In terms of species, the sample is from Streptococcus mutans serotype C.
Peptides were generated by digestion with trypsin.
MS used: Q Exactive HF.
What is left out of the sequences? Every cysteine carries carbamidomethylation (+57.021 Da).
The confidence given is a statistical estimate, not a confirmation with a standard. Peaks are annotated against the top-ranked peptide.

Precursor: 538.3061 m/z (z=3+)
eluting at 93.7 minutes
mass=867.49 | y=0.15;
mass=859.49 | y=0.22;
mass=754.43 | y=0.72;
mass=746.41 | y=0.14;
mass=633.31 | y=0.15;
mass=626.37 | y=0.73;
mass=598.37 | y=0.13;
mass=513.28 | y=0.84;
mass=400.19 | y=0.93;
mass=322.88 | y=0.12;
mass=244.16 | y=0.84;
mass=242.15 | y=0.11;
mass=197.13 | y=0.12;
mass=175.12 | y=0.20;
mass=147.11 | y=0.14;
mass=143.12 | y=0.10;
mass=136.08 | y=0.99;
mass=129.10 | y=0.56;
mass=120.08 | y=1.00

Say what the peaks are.
y1-H2O = 129.10, y1 = 147.11, int LQ = 242.15, y2 = 244.16, b3 = 400.19, b4 = 513.28, y10-H2O²⁺ = 598.37, b5 = 626.37, y6 = 746.41, b6 = 754.43, y7 = 859.49, b7 = 867.49

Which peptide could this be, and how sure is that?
{"RNEILQLLM[+15.9949]LEPK": "99%"}